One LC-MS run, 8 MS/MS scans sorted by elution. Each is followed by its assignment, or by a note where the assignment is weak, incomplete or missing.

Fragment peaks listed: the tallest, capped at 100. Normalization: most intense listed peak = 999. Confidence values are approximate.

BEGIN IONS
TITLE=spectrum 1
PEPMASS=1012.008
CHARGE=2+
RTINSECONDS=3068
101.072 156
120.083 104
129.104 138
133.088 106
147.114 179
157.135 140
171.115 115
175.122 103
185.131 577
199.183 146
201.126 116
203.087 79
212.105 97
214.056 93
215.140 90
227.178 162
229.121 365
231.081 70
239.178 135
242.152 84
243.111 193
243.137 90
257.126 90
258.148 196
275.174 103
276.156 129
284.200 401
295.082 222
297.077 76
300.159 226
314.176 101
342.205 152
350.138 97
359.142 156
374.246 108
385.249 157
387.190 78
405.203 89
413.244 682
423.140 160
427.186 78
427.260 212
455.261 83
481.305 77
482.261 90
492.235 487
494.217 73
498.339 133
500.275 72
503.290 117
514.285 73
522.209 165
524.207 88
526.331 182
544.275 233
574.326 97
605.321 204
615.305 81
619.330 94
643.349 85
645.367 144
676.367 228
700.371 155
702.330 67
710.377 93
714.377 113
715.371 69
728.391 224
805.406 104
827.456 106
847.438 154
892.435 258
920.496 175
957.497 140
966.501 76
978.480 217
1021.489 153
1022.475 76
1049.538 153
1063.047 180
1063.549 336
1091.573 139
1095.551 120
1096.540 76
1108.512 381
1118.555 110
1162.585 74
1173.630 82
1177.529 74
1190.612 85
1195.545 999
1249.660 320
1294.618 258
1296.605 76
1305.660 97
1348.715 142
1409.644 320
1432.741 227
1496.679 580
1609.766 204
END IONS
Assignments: 1195.545 (y11+), 413.244 (b4+), 1496.679 (y14+), 185.131 (b2+), 492.235 (y4+), 284.200 (b3+), 1108.512 (y10+), 229.121 (VE internal), 1409.644 (y13+), 1294.618 (y12+), 892.435 (y8+), 300.159 (AVE internal), 728.391 (b7+), 605.321 (y5+), 1609.766 (y15+), 258.148 (y2-H2O+), 526.331 (b5+), 147.114 (y1+), 385.249 (a4+), 1021.489 (y9+), 342.205 (VEL internal), 157.135 (a2+), 129.104 (y1-H2O+), 276.156 (y2+), 201.126 (LS internal), 171.115 (AV internal), 827.456 (b8+), 805.406 (y7+), 314.176 (EAL internal), 710.377 (b7-H2O+), 243.137 (EL internal), 215.140 (EL-CO internal), 405.203 (y3+), 387.190 (y3-H2O+), 1177.529 (y11-H2O+)
Call: LAVELSDVSSESEALSEEK via the M+1 peak (prob. 99%)

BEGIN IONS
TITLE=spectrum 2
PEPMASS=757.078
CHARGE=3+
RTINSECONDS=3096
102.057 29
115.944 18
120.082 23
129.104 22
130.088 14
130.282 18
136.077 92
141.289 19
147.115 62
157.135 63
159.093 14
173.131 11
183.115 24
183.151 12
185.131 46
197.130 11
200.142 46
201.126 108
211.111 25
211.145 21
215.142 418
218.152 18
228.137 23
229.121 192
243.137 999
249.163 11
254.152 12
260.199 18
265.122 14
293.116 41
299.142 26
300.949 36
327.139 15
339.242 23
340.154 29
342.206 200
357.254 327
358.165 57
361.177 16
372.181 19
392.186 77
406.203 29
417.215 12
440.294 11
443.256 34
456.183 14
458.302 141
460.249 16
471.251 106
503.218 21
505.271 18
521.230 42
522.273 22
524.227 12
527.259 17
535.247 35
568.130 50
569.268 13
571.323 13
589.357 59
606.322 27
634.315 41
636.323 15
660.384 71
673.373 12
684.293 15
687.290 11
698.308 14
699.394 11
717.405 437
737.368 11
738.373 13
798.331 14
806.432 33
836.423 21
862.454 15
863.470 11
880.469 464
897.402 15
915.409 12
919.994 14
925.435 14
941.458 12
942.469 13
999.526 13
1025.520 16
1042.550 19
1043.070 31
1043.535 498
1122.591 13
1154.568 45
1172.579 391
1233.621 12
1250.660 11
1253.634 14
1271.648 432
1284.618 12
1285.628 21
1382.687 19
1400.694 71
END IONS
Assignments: 201.126 (y2-NH3+), 136.077 (immonium Y), 157.135 (a2+), 147.115 (y1+), 185.131 (b2+), 200.142 (y2-H2O+), 806.432 (y14++), 120.082 (immonium F), 129.104 (y1-H2O+), 1042.550 (y19++), 218.152 (y2+), 919.994 (y16++), 130.088 (y1-NH3+), 1122.591 (y10+), 1233.621 (y11-NH3+), 673.373 (y12-H2O++), 254.152 (b3-H2O+), 1250.660 (y11+)
Call: LASSANITFIQDGLDNKYVAK via the M+1 peak (prob. 85%); another sequence or form (prob. 15%)

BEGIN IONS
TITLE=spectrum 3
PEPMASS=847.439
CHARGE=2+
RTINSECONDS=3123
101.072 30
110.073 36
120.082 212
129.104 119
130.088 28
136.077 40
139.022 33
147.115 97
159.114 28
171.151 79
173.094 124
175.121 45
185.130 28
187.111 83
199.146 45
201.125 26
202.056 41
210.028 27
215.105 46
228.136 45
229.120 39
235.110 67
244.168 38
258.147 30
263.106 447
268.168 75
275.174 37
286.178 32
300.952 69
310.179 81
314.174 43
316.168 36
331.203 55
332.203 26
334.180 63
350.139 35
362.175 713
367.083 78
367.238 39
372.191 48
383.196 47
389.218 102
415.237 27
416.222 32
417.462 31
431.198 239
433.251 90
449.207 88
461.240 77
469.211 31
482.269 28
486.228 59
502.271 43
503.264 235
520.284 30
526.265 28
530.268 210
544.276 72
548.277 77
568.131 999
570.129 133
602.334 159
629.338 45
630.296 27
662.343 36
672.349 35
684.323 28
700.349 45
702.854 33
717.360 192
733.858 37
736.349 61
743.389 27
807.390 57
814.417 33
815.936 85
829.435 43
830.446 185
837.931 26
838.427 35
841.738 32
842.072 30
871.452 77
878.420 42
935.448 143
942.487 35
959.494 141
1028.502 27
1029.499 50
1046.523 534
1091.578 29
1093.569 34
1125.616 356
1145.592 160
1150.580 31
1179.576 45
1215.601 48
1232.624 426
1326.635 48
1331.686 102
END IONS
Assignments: 362.175 (b3+), 1046.523 (y9+), 263.106 (b2+), 1232.624 (y11+), 503.264 (y4+), 120.082 (immonium F), 530.268 (b5-H2O+), 717.360 (y6+), 830.446 (y7+), 1145.592 (y10+), 602.334 (y5+), 959.494 (y8+), 129.104 (y1-H2O+), 1331.686 (y12+), 389.218 (y3+), 147.115 (y1+), 433.251 (a4+), 187.111 (VS internal), 171.151 (VV-CO internal), 461.240 (b4+), 548.277 (b5+), 268.168 (VVS-H2O internal), 235.110 (a2+), 334.180 (a3+), 1029.499 (y9-NH3+), 1215.601 (y11-NH3+), 372.191 (y3-NH3+), 215.105 (DV internal), 629.338 (b6-H2O+), 199.146 (VV internal), 314.174 (DVV internal), 229.120 (LD internal), 275.174 (y2+), 838.427 (prec-NH3++), 286.178 (VVS internal), 258.147 (y2-NH3+), 520.284 (a5+), 101.072 (immonium Q), 159.114 (VS-CO internal), 130.088 (y1-NH3+), 201.125 (LD-CO internal), 837.931 (prec-H2O++)
Call: FDVVSVSELDVNNQK via the M+1 peak (prob. 99%)

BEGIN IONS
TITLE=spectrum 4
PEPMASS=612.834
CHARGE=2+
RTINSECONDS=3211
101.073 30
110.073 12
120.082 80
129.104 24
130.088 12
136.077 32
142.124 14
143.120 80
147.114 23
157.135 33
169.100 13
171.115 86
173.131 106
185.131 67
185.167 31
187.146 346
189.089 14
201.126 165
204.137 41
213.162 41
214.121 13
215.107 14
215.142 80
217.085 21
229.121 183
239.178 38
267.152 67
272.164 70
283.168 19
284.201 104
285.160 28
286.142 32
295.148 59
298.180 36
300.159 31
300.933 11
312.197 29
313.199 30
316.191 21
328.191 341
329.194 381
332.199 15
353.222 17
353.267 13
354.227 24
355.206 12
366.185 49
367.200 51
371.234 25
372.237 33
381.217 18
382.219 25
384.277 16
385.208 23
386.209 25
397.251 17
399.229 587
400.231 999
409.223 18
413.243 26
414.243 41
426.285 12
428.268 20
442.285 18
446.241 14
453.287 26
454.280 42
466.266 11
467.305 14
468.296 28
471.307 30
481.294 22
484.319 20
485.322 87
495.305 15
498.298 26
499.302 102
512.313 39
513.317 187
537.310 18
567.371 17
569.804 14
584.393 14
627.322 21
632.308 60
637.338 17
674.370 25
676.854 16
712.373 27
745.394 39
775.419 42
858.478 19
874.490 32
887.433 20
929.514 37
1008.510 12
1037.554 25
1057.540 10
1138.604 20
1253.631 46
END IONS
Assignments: 120.082 (immonium F), 267.152 (a2+), 632.308 (y7+), 295.148 (b2+), 366.185 (b3+), 204.137 (y2+), 745.394 (y8+), 929.514 (y10+), 129.104 (y1-H2O+), 147.114 (y1+), 858.478 (y9+), 332.199 (y4+), 446.241 (y5+), 130.088 (y1-NH3+)
Call: FFALLGENGAGK via the M+1 peak (prob. 90%)

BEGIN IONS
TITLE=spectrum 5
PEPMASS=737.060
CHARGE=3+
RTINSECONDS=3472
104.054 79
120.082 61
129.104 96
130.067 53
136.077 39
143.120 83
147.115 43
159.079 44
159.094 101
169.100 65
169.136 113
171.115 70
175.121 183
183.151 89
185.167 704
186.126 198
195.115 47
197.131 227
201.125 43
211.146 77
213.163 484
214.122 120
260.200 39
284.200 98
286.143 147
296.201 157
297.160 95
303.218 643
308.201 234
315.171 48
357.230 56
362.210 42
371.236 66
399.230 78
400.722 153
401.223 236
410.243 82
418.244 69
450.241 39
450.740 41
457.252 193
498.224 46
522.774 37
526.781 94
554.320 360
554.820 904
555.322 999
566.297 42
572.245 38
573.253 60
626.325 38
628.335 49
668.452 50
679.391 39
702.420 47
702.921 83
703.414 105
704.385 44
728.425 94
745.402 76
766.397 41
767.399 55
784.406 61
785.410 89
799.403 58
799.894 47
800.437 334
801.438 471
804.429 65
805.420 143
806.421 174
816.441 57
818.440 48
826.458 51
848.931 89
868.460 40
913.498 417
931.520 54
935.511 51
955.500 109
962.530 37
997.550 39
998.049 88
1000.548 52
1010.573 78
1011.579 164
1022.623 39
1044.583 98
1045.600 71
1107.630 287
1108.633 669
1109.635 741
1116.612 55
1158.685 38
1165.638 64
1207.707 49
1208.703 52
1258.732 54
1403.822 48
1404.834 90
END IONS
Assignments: 913.498 (y9+), 457.252 (y9++), 175.121 (y1+), 955.500 (b8+), 526.781 (b9++), 104.054 (immonium M), 745.402 (y7+), 1165.638 (b10+), 120.082 (immonium F), 816.441 (y8+), 826.458 (b7+), 566.297 (b5+), 679.391 (b6+), 522.774 (y10++)
Call: TN[Deamidated]HIVLFEPLMPANTGNIAR (prob. 80%); another sequence or form (prob. 20%)

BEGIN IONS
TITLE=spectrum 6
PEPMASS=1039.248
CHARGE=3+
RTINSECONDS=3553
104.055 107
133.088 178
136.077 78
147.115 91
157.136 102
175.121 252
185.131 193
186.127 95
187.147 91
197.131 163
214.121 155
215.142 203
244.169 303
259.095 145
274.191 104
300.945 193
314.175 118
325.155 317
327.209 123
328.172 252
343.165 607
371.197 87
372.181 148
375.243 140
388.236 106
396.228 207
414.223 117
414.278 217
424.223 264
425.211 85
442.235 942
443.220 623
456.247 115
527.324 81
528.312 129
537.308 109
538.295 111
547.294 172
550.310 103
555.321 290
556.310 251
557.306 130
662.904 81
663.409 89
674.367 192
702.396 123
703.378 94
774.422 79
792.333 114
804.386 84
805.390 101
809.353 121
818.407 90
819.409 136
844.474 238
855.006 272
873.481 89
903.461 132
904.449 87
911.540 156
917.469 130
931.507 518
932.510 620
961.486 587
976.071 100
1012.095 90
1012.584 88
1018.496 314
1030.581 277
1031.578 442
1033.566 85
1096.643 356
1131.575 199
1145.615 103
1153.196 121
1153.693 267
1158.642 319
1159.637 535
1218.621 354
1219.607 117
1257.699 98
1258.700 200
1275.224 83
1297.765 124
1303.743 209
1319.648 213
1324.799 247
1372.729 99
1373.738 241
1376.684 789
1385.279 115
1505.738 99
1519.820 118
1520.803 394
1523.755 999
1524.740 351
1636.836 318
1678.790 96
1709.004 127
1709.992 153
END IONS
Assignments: 1096.643 (y21++), 1018.496 (b9-NH3+), 855.006 (y16++), 1153.693 (y22++ iso1), 328.172 (b3-H2O+), 1324.799 (y12+), 414.278 (y4+), 215.142 (b2+), 197.131 (b2-H2O+), 1709.004 (y16+), 1153.196 (y22++), 809.353 (b7+), 792.333 (b7-NH3+), 104.055 (immonium M), 976.071 (y18++), 187.147 (a2+), 147.115 (y1+), 663.409 (y12++ iso1), 873.481 (y8+), 662.904 (y12++), 136.077 (immonium Y)
Call: ITMYGNEILGAELPSTVPLKITETQPGIK via the M+2 peak (prob. 85%); another sequence or form (prob. 15%)

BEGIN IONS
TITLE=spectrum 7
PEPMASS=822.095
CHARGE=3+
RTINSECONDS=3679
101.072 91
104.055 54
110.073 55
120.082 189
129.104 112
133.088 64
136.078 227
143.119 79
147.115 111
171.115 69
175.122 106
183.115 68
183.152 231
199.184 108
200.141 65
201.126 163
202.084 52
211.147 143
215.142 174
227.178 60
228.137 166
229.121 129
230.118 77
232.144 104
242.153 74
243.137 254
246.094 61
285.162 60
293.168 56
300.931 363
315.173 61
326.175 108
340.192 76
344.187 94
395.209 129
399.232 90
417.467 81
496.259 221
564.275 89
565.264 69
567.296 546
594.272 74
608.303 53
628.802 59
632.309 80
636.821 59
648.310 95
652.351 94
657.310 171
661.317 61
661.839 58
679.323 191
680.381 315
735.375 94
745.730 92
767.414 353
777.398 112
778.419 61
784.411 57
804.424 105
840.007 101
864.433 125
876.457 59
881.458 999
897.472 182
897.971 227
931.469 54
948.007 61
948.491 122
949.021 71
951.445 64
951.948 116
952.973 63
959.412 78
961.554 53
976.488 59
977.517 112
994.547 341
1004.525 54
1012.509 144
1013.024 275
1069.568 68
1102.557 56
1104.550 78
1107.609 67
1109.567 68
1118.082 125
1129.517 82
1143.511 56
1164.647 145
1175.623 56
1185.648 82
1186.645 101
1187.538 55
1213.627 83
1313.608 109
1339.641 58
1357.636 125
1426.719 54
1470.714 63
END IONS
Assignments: 881.458 (y8+), 567.296 (y5+), 767.414 (y7+), 994.547 (y9+), 680.381 (y6+), 136.078 (immonium Y), 496.259 (y4+), 201.126 (a2+), 1164.647 (y11+), 395.209 (y3+), 229.121 (b2+), 1357.636 (b13+), 864.433 (y8-NH3+), 977.517 (y9-NH3+), 326.175 (b3+), 175.122 (y1+), 232.144 (y2+), 1109.567 (y21-H2O++), 1470.714 (b14+), 315.173 (INS internal), 285.162 (NIG internal), 1339.641 (b13-H2O+), 1187.538 (b11+)
Call: IDPIETPEGPNIGLINSLATYGR + an aluminium ion in place of three protons (+23.958 Da) (site open) (prob. 90%)

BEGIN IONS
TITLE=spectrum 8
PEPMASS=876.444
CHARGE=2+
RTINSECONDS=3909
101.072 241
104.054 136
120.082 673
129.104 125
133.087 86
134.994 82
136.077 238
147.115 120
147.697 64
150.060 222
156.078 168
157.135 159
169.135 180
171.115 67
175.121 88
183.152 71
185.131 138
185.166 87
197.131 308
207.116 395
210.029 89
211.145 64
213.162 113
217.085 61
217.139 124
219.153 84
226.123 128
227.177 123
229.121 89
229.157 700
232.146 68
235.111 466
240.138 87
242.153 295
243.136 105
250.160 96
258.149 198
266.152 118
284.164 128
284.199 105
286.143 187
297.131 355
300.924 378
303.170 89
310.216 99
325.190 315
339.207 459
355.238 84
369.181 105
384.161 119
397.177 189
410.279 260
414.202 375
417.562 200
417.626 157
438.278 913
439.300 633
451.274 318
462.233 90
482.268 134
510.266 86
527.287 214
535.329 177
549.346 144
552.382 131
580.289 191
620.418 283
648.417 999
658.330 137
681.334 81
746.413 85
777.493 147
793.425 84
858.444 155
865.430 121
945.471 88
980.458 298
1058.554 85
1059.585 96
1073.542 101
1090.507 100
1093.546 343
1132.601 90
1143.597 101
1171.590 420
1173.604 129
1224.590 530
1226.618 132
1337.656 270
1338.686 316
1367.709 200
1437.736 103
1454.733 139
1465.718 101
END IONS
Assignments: 120.082 (immonium F), 1224.590 (y10+), 1171.590 (b10+), 414.202 (b4+), 297.131 (y2+), 1093.546 (y9+), 980.458 (y8+), 1337.656 (y11+), 101.072 (immonium Q), 150.060 (y1+), 527.287 (b5+), 1367.709 (b12+), 258.149 (a3+), 580.289 (y5+), 397.177 (b4-NH3+), 286.143 (b3+), 1454.733 (b13+), 658.330 (b6+), 104.054 (immonium M), 284.164 (PVS internal), 865.430 (y7+), 384.161 (y3+), 266.152 (PVS-H2O internal), 1437.736 (b13-NH3+), 1465.718 (y12+), 1143.597 (a10+), 510.266 (b5-NH3+), 355.238 (LQL internal)
Call: N[Deamidated]GLQLMIDREPVSFM via the M+1 peak (prob. 90%)

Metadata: Experimental condition: material: bacterial cells; medium: meat simulation medium; time: exponential growth phase. Enzyme used for proteolysis: trypsin. Recorded with HCD fragmentation (instrument: Q Exactive HF-X).